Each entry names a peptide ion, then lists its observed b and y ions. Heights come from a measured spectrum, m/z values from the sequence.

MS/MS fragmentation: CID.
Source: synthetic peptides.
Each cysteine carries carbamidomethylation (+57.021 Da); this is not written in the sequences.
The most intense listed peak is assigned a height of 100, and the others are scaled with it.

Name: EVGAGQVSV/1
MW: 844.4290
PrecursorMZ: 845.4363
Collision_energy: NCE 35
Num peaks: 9
357.177 1 b4
414.198 4 b5
432.245 3 y4
489.267 6 y5
542.257 21 b6
560.304 6 y6
617.325 54 y7
641.325 100 b7
728.357 38 b8

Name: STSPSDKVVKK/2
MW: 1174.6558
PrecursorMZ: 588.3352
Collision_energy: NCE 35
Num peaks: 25
189.087 4 b2
275.208 10 y2
276.119 3 b3
301.223 2 y5++
373.172 3 b4
374.276 6 y3
401.701 2 b8++
402.253 4 y7++
451.235 74 b9++
460.204 3 b5
473.345 10 y4
494.295 100 y9++
515.282 12 b10++
544.819 13 y10++
575.231 20 b6
601.440 38 y5
703.326 5 b7
716.466 5 y6
802.394 18 b8
803.499 13 y7
900.551 56 y8
901.463 71 b9
987.583 15 y9
1029.557 38 b10
1088.631 1 y10

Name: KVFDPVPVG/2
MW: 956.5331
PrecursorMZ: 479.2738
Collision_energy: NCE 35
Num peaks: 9
272.160 67 y3
375.239 4 b3
392.224 47 b7++
441.758 52 b8++
468.282 5 y5
490.266 6 b4
583.309 4 y6
686.387 100 b6
730.377 1 y7

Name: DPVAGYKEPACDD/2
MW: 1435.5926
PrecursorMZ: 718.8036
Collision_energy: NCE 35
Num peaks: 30
213.087 5 b2
249.072 4 y2
312.155 31 b3
383.193 38 b4
409.102 20 y3
417.669 3 y7++
430.711 3 b8++
440.214 19 b5
479.237 2 b9++
480.139 4 y4
499.200 1 y8++
514.756 3 b10++
527.711 5 y9++
577.192 79 y5
594.771 54 b11++
603.277 33 b6
612.764 16 y11++
652.285 76 b12++
661.290 21 y12++
706.235 29 y6
731.372 9 b7
834.330 39 y7
860.415 65 b8
957.468 4 b9
997.393 30 y8
1028.505 32 b10
1054.415 100 y9
1125.452 65 y10
1188.535 18 b11
1224.520 2 y11

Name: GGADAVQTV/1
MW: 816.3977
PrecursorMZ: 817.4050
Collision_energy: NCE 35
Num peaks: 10
301.114 7 b4
347.193 20 y3
372.151 8 b5
446.261 8 y4
471.220 62 b6
517.298 3 y5
599.278 79 b7
632.325 3 y6
700.326 100 b8
703.362 2 y7

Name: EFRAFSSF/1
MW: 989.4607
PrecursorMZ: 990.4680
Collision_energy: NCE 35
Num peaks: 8
433.219 8 b3
487.219 4 y4
504.257 2 b4
651.325 3 b5
714.357 11 y6
738.357 5 b6
825.389 29 b7
861.425 100 y7

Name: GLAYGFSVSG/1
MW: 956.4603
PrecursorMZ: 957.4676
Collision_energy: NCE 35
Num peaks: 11
405.213 3 b4
462.235 1 b5
496.240 4 y5
553.262 10 y6
609.303 25 b6
696.335 22 b7
716.325 37 y7
787.362 21 y8
795.404 100 b8
882.436 53 b9
900.446 5 y9

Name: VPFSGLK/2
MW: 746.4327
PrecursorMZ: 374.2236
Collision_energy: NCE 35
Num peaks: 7
197.128 6 b2
276.163 2 y5++
324.689 100 y6++
404.250 2 y4
551.319 30 y5
601.334 2 b6
648.372 40 y6

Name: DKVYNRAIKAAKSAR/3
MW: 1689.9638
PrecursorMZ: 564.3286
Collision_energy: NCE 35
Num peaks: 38
175.119 9 y1
231.145 2 y4++
244.129 9 b2
246.156 3 y2
253.634 3 b4++
266.664 2 y5++
302.182 6 y6++
333.188 6 y3
343.198 10 b3
366.230 7 y7++
388.706 4 b6++
422.772 5 y8++
424.225 3 b7++
458.290 10 y9++
461.283 14 y4
480.767 9 b8++
506.261 36 b4
532.320 49 y5
536.341 30 y10++
544.814 31 b9++
580.333 12 b10++
593.362 12 y11++
603.357 28 y6
615.851 15 b11++
620.304 9 b5
674.894 46 y12++
679.899 8 b12++
723.415 19 b13++
724.428 100 y13++
731.452 18 y7
758.933 17 b14++
776.405 4 b6
788.476 4 y14++
844.536 2 y8
847.442 3 b7
915.573 2 y9
960.526 6 b8
1088.621 2 b9

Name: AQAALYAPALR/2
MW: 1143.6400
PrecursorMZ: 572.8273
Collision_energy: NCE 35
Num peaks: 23
175.119 7 y1
200.103 11 b2
271.140 16 b3
288.203 9 y2
342.177 17 b4
345.700 7 y6++
359.240 3 y3
402.242 5 y7++
437.761 8 y8++
455.261 41 b5
456.293 63 y4
473.279 8 y9++
527.330 61 y5
537.309 20 y10++
618.325 29 b6
689.362 37 b7
690.393 100 y6
786.414 3 b8
803.477 45 y7
857.452 2 b9
874.515 21 y8
945.552 37 y9
970.536 7 b10

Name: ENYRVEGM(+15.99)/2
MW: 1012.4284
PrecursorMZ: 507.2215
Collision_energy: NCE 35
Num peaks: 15
166.053 32 y1
223.075 100 y2
244.093 6 b2
352.117 30 y3
385.679 4 y6++
407.156 8 b3
424.698 13 b7++
442.700 17 y7++
451.186 26 y4
563.257 6 b4
607.287 17 y5
662.326 8 b5
770.350 15 y6
791.368 28 b6
848.390 19 b7

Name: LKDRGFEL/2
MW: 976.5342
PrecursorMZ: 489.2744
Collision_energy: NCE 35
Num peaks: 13
242.186 6 b2
261.145 2 y2
357.213 7 b3
359.206 5 b6++
423.727 100 b7++
432.732 56 y7++
513.314 3 b4
570.336 2 b5
621.336 13 y5
717.404 15 b6
736.362 46 y6
846.447 12 b7
864.457 6 y7